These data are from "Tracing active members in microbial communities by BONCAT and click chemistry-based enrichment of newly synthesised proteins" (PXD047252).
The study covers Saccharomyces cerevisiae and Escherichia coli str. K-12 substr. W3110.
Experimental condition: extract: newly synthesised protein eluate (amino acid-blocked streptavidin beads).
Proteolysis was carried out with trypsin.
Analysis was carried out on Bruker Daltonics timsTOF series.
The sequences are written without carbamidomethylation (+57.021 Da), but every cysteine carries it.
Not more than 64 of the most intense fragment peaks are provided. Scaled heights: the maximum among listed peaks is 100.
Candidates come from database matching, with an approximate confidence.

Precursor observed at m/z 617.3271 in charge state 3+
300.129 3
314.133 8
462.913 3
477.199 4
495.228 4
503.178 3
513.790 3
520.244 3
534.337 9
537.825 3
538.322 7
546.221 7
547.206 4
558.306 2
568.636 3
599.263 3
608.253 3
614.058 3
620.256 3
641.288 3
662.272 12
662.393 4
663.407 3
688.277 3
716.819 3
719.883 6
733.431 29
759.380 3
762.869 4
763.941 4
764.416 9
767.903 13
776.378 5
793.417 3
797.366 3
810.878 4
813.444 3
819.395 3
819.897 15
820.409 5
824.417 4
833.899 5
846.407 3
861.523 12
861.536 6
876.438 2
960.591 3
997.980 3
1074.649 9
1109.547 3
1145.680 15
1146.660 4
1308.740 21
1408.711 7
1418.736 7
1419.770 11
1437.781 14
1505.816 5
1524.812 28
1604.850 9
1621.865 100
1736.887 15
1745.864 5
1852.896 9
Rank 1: LDPSEYANVKAQFVLR (prob. 0.99)
Modified residues: none | Monoisotopic mass: 1848.9734 Da | Explained intensity: 58% | Bonds covered: 12 of 15 | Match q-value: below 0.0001 | Protein: Aspartate carbamoyltransferase catalytic subunit (pyrB, P0A788) | Residues: 236-251 | Precursor neutral mass: 1848.959 Da | Residues the ladder does not order: F13-R16
Fragment annotation:
y4: 534.337
y5: 662.393
y6: 733.431
y7: 861.536
y8: 960.591
y9: 1074.649
y9^2+: 537.825
y10: 1145.680
y11: 1308.740
y12: 1437.781
y13: 1524.812
y14: 1621.865
y15: 1736.887
y12-H2O: 1419.770
y14-NH3: 1604.850
int PSE: 314.133
int PSEY: 477.199
int PSEYAN: 662.272